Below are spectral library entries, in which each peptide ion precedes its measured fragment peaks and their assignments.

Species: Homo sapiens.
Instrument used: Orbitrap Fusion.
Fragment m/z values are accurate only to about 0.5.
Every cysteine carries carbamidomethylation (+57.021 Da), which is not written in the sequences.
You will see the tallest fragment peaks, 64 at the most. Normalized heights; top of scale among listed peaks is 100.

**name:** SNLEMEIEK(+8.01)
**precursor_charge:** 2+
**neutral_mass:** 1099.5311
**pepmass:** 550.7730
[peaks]
	mass:202.09 height:100 annotation:b2
	mass:657.30 height:63 annotation:y5
	mass:270.11 height:50
	mass:136.06 height:48
	mass:509.25 height:48 annotation:y4-NH3
	mass:137.13 height:43
	mass:284.14 height:40 annotation:y2
	mass:249.16 height:39
	mass:185.04 height:38 annotation:b2-NH3
	mass:266.14 height:37 annotation:y2-H2O
	mass:786.32 height:35 annotation:y6
	mass:261.07 height:35
	mass:157.04 height:34
	mass:155.08 height:31 annotation:y1
	mass:397.25 height:30 annotation:y3
	mass:899.38 height:27 annotation:y7
	mass:243.10 height:26
	mass:120.08 height:23
	mass:199.15 height:23
	mass:658.25 height:21 annotation:y5 isotope
	mass:824.33 height:21
	mass:787.33 height:21 annotation:y6 isotope
	mass:215.13 height:20
	mass:526.28 height:19 annotation:y4
	mass:201.20 height:19
	mass:115.13 height:19
	mass:503.20 height:18
	mass:129.13 height:18
	mass:174.06 height:18 annotation:a2
	mass:372.14 height:17
	mass:399.14 height:17
	mass:390.14 height:16
	mass:110.07 height:15
	mass:508.29 height:15 annotation:y4-H2O
	mass:183.13 height:15
	mass:900.43 height:14 annotation:y7 isotope
	mass:374.13 height:14
	mass:768.29 height:13 annotation:y6-H2O
	mass:167.01 height:13
	mass:355.13 height:13
	mass:283.15 height:13
	mass:173.08 height:13
	mass:510.25 height:12 annotation:y4-NH3 isotope
	mass:200.10 height:10
	mass:227.13 height:10
	mass:248.14 height:10
	mass:233.10 height:9
	mass:298.13 height:9 annotation:b3-NH3
	mass:315.15 height:9 annotation:b3
	mass:244.08 height:9
	mass:427.20 height:9 annotation:b4-NH3
	mass:271.11 height:9
	mass:203.08 height:9
	mass:769.30 height:8
	mass:187.10 height:8
	mass:265.24 height:8
	mass:252.11 height:8
	mass:373.23 height:8
	mass:143.12 height:8
	mass:825.36 height:8
	mass:492.20 height:8
	mass:175.06 height:8
	mass:504.11 height:8
	mass:346.16 height:8
//
P(correct): 99%

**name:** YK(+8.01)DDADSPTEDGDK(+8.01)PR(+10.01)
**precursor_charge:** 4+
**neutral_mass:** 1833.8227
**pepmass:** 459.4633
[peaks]
	mass:418.17 height:100 annotation:y3
	mass:705.38 height:74 annotation:y6
	mass:935.40 height:71 annotation:y8
	mass:282.13 height:66 annotation:y2
	mass:590.37 height:66 annotation:y5
	mass:516.72 height:60 annotation:y9^2+
	mass:438.92 height:59
	mass:185.08 height:58 annotation:y1
	mass:834.39 height:44 annotation:y7
	mass:353.22 height:43 annotation:y6^2+
	mass:264.10 height:41 annotation:y2-H2O
	mass:171.03 height:39
	mass:468.34 height:35 annotation:y8^2+
	mass:230.97 height:35
	mass:203.06 height:34
	mass:344.82 height:32 annotation:y9^3+
	mass:401.11 height:32
	mass:242.15 height:32
	mass:415.23 height:32 annotation:b3
	mass:443.20 height:29
	mass:295.62 height:28 annotation:y5^2+
	mass:553.29 height:28
	mass:532.06 height:28
	mass:635.34 height:27
	mass:345.93 height:27
	mass:473.40 height:27
	mass:251.10 height:26
	mass:533.43 height:25 annotation:y4
	mass:433.33 height:25
	mass:444.30 height:24
	mass:283.14 height:24
	mass:394.60 height:24
	mass:252.01 height:23
	mass:155.10 height:23
	mass:300.08 height:23 annotation:b2
	mass:409.25 height:23
	mass:419.07 height:22 annotation:y3 isotope
	mass:483.63 height:22
	mass:157.01 height:21
	mass:373.11 height:21
	mass:441.21 height:21
	mass:234.10 height:21
	mass:627.02 height:21
	mass:417.07 height:21
	mass:835.44 height:20 annotation:y7 isotope
	mass:348.04 height:20
	mass:420.03 height:20
	mass:706.35 height:20 annotation:y6 isotope
	mass:945.47 height:20
	mass:716.29 height:20 annotation:b6
	mass:530.13 height:20 annotation:b4
	mass:299.00 height:19
	mass:410.02 height:19
	mass:572.32 height:19 annotation:y5-H2O
	mass:365.37 height:19
	mass:514.28 height:18
	mass:615.29 height:18
	mass:149.02 height:18
	mass:535.44 height:18
	mass:501.99 height:18
	mass:465.93 height:17
	mass:513.47 height:17
	mass:225.02 height:17
	mass:717.21 height:17
//
P(correct): 99%

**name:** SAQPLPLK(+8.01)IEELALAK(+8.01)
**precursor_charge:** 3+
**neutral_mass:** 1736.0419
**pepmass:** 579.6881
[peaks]
	mass:183.17 height:100
	mass:620.79 height:75 annotation:y11^2+
	mass:621.48 height:72
	mass:781.44 height:56 annotation:y7
	mass:159.07 height:54 annotation:b2
	mass:515.97 height:49 annotation:y9^2+
	mass:211.16 height:49
	mass:894.50 height:47 annotation:y8
	mass:155.13 height:40 annotation:y1
	mass:226.17 height:39 annotation:y2
	mass:1240.67 height:37 annotation:y11
	mass:1030.59 height:37 annotation:y9
	mass:771.42 height:29
	mass:782.36 height:28 annotation:y7 isotope
	mass:339.21 height:27 annotation:y3
	mass:347.25 height:26
	mass:1241.67 height:25 annotation:y11 isotope
	mass:895.48 height:24 annotation:y8 isotope
	mass:902.47 height:23
	mass:1031.63 height:21 annotation:y9 isotope
	mass:677.52 height:21 annotation:y12^2+
	mass:726.05 height:21 annotation:y13^2+
	mass:884.49 height:20
	mass:770.45 height:20
	mass:1015.54 height:19
	mass:185.13 height:19
	mass:883.49 height:19
	mass:642.41 height:18
	mass:460.30 height:17
	mass:415.27 height:17
	mass:520.86 height:17
	mass:652.40 height:17 annotation:y6
	mass:274.16 height:17
	mass:252.14 height:16
	mass:246.10 height:16
	mass:572.14 height:15
	mass:176.10 height:15
	mass:526.35 height:15
	mass:287.15 height:15 annotation:b3
	mass:410.31 height:15 annotation:y4
	mass:201.11 height:14
	mass:1143.63 height:14 annotation:y10
	mass:572.91 height:14
	mass:227.11 height:14
	mass:694.30 height:14
	mass:523.36 height:13 annotation:y5
	mass:228.10 height:13
	mass:234.11 height:13
	mass:208.15 height:13 annotation:y2-H2O
	mass:200.10 height:13
	mass:250.17 height:13
	mass:184.14 height:12
	mass:199.18 height:12
	mass:543.33 height:12 annotation:b10^2+
	mass:443.21 height:12
	mass:1086.64 height:12
	mass:1016.57 height:12
	mass:903.47 height:12
	mass:504.33 height:11
	mass:187.10 height:11
	mass:213.13 height:11
	mass:414.30 height:11
	mass:556.28 height:11
	mass:772.41 height:11
//
P(correct): 99%